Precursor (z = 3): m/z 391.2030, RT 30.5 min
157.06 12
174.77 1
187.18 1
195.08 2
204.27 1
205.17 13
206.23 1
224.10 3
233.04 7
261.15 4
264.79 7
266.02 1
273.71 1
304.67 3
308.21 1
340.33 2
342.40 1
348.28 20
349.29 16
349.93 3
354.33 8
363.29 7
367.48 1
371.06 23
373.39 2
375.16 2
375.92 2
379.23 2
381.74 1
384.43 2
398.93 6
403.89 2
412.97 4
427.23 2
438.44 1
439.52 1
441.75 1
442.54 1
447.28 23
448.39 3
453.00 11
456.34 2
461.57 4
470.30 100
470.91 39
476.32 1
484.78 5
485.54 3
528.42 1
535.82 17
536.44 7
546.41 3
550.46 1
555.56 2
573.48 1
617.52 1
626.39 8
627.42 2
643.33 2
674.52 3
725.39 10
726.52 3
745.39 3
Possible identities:
#1 TMGHAGAVVSGGK: 0.99
PTMs: none | Formula: C48H82N16O16S | Monoisotopic mass: 1170.5815 Da | Precursor error: +4.8 ppm | Cleavages seen: 9 of 12 | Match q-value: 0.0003 | Precursor neutral mass: 1170.587 Da
Fragment ions:
205.17,a2
261.15,y3
348.28,y4
363.29,b8++
373.39,y9++
412.97,b9++
427.23,b4
447.28,y5
448.39,y5 isotope
470.30,y11++
484.78,b11++
535.82,y12++
546.41,y6
626.39,b7
627.42,b7 isotope
674.52,y8
725.39,b8
726.52,b8 isotope
745.39,y9

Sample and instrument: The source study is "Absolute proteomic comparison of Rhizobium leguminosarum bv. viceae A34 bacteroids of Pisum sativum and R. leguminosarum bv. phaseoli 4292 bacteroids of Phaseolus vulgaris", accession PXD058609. Sample conditions: material: root nodule bacteroids. Protease used: trypsin. Peptides were fragmented with CID and the spectra were recorded on LTQ Orbitrap. Fragment masses are of low resolution, good to about 0.5 m/z.